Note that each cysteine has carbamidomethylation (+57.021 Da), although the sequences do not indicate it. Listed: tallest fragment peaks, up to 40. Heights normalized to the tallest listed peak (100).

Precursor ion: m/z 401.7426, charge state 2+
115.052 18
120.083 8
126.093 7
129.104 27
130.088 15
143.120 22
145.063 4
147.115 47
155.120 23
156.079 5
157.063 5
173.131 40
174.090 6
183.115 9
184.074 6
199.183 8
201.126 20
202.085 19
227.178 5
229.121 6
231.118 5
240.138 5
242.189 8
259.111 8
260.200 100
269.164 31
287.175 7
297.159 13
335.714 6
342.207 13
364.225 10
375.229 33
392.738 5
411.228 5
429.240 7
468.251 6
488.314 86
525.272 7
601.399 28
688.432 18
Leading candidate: GGSLIDIK
Assignment confidence: firm
Competing matches: n/a
Modifications: none
Formula: C35H63N9O12
Precursor error: +13.7 ppm
Matched intensity: 80%
Cleavages seen: 6 of 7
Organism: Carnobacterium maltaromaticum
Stretches of unproven order: none
Peak identities:
y1 147.12
y2 260.20
y3 375.23
y4 488.31
y5 601.40
y6 688.43
b2 115.05
b3 202.09
y1-H2O 129.10
y1-NH3 130.09
y2-H2O 242.19
y6-H2O^2+ 335.71
y7-H2O^2+ 364.23
b3-H2O 184.07
b4-H2O 297.16
b6-H2O 525.27
a3 174.09
prec-H2O^2+ 392.74
GS internal 145.06
SL-CO internal 173.13
SL-H2O internal 183.12
LI-CO internal 199.18
SL internal 201.13
LI internal 227.18
ID internal 229.12
LID internal 342.21
SLID internal 429.24

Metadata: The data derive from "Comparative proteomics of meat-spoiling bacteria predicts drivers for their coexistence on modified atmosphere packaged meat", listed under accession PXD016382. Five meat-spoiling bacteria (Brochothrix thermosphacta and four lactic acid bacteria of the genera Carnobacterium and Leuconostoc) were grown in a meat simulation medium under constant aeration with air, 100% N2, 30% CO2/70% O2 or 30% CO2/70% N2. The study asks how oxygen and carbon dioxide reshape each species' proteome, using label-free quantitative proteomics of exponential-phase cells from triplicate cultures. The sample: material: bacterial cells; medium: meat simulation medium; time: exponential growth phase. The sample was digested using trypsin. How were the spectra acquired? On Q Exactive HF-X, using HCD.